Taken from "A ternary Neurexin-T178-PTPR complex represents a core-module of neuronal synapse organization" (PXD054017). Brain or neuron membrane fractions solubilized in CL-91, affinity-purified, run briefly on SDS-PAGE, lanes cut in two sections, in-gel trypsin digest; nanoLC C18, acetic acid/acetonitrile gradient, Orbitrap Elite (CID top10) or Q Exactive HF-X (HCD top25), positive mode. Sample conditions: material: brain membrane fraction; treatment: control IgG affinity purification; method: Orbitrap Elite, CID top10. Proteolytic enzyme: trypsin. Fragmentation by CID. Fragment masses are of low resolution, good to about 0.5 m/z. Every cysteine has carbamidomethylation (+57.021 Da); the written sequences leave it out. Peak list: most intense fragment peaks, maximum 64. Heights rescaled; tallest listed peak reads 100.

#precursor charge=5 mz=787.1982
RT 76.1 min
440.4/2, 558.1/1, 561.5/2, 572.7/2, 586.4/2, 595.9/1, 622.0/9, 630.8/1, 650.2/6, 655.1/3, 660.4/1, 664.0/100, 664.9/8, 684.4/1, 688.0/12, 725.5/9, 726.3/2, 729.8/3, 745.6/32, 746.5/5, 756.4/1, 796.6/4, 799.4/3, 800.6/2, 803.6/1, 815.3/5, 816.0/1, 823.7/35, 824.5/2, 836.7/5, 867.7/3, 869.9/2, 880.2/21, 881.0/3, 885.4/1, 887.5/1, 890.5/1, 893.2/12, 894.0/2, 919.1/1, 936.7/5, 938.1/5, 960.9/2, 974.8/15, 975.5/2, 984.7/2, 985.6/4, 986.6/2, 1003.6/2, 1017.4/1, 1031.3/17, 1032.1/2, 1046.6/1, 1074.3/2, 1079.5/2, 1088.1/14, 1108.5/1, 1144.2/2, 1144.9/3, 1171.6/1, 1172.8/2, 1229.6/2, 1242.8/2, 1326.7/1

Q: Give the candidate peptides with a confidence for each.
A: {"DPYGKPVDLWACGVILYILLVGYPPFWDEDQHR": "high"}

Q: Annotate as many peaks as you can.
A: 586.4 [b10++]; 622.0 [b11++]; 664.0 [y10++]; 745.6 [y11++]; 799.4 [y6]; 823.7 [y13++]; 880.2 [y14++]; 893.2 [b16++]; 936.7 [y15++]; 974.8 [b17++]; 1031.3 [b18++]; 1144.2 [b20++]; 1229.6 [y9]

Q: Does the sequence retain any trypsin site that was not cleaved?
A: None were missed.

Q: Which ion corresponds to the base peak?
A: The ion at m/z 664.0 is y10++, corresponding to the last 10 residues (PPFWDEDQHR), charge 2+.

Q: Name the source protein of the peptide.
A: Calcium/calmodulin-dependent protein kinase type II subunit alpha (Camk2a, P11798, Mus musculus), residues 188 to 220; number of other genes with the same peptide: 1.